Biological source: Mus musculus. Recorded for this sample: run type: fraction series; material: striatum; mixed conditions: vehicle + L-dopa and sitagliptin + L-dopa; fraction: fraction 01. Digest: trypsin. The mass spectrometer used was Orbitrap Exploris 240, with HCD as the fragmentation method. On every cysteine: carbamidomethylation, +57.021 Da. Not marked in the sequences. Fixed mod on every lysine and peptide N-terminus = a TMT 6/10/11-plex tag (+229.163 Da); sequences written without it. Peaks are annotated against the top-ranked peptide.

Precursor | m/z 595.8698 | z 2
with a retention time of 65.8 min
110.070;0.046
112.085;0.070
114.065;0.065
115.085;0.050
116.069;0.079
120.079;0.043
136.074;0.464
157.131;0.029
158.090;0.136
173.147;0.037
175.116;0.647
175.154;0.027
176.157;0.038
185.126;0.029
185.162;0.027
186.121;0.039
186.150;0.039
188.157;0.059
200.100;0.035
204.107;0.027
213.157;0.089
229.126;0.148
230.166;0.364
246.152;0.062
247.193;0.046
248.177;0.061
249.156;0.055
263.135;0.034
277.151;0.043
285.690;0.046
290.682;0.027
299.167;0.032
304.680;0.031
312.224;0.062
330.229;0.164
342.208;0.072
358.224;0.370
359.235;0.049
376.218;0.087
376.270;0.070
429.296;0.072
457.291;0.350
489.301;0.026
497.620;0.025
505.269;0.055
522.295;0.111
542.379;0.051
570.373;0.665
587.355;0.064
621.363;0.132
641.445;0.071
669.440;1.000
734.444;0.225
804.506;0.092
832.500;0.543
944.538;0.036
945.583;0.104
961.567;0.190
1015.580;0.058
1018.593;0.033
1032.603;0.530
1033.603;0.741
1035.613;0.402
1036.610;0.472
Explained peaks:
mz,ion
112.085,imm(R-17)
136.074,imm(Y)
157.131,internal LA-28
158.090,y1-17
175.116,y1
185.126,internal LA
185.162,internal VL-28
213.157,internal VL
229.126,y2-17
230.166,intact tag
246.152,y2
249.156,internal YL-28
263.135,internal VY
277.151,internal YL
312.224,internal VLV
330.229,a1
342.208,y3-17
358.224,b1
359.235,y3
376.218,internal LVY
429.296,a2
457.291,b2
489.301,internal LVYL
505.269,y4-17
522.295,y4
542.379,a3
570.373,b3
587.355,precursor-17^2+
621.363,y5
641.445,a4
669.440,b4
734.444,y6
804.506,a5
832.500,b5
945.583,b6
Possible identities:
#1 QVLVYLAR [0.99]
Modifications: only the fixed ones
Monoisotopic mass: 1189.7386 Da
Explained intensity: 66%
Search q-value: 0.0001
Protein: Carboxypeptidase D (Cpd, O89001)
Residues: 146-153
Organism: Mus musculus
Precursor neutral mass: 1189.725 Da
Order not fixed by the main ion series: none